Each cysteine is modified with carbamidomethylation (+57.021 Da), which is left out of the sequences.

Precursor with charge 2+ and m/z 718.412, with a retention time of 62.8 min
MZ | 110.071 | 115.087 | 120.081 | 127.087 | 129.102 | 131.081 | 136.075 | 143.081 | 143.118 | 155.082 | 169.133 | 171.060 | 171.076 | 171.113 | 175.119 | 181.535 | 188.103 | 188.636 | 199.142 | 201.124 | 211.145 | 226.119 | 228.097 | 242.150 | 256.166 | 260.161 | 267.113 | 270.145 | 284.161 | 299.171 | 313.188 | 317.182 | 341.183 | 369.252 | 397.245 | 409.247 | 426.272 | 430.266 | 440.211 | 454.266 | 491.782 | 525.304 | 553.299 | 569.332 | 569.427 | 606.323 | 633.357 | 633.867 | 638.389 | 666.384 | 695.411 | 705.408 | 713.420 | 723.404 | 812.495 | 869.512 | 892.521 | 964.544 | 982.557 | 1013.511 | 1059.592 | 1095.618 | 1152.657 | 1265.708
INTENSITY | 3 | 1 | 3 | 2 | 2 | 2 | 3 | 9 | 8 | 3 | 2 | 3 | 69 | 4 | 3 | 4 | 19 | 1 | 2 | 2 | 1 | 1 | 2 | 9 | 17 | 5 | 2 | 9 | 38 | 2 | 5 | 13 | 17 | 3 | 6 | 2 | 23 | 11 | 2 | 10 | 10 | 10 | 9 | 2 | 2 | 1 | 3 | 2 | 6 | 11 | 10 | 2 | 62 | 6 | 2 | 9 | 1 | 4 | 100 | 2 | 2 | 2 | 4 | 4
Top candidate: GLP(ox)GLP(ox)GVP(ox)GLLGP(ox)K
Conf.: 0.75
Observed mass: 1434.809 Da
Ion assignments: y2 260.161 | y3 317.182 | y4 430.266 | y7 713.420 | y8 812.495 | y9 869.512 | y10 982.557 | y10^2 491.782 | y12 1152.657 | y13 1265.708 | y13^2 633.357 | b2 171.113 | b3 284.161 | b4 341.183 | b5 454.266 | b8 723.404 | y1-H2O 129.102 | y2-H2O 242.150 | y3-H2O 299.171 | b7-H2O 606.323 | a2 143.118 | a3 256.166 | a4 313.188 | a5 426.272 | a8 695.411 | int P(ox)G-CO 143.081 | int P(ox)G 171.076 | int P(ox)GV 270.145 | int LP(ox)GL 397.245 | int P(ox)GVP(ox)G 440.211 | int P(ox)GLP(ox)GV 553.299

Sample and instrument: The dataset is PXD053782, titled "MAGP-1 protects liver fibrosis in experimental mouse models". The sample analysed here came from Mus musculus. Conditions of this sample: material: liver extracellular matrix scaffold; genotype: wild type (Mfap2+/+ littermate); treatment: carbon tetrachloride (CCl4) injection; time: 8 weeks of CCl4; extract: decellularized insoluble matrix, in-solution digest. Protein cleavage by trypsin. Which instrument and fragmentation? LTQ Orbitrap Elite and HCD.